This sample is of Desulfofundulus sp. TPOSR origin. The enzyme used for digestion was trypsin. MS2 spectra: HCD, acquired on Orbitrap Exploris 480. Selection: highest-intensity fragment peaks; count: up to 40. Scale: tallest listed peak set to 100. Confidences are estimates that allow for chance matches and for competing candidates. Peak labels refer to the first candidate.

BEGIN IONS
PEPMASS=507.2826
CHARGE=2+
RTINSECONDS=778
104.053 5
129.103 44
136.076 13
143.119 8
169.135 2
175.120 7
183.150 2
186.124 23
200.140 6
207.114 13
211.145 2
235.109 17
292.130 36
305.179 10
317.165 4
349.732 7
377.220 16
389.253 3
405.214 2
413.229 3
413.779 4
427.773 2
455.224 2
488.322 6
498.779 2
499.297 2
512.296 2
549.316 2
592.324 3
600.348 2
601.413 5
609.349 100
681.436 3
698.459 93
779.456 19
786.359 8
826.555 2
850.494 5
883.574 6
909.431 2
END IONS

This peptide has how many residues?
Length: 9 residues.

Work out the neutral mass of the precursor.
1012.551 Da [(m/z − 1.00728) × 2].

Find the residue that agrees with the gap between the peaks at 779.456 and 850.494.
The peaks are 71.038 apart, matching alanine (A) with residue mass 71.037.

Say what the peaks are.
136.076 immonium Y
175.120 y1
183.150 int. IP-CO
207.114 a2
211.145 int. IP
235.109 b2
292.130 b3
305.179 y5²⁺
377.220 a4
405.214 b4
413.229 y3
512.296 y4
592.324 y5-NH3
609.349 y5
779.456 y7
850.494 y8

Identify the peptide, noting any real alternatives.
1) YAGIPVTHR 99%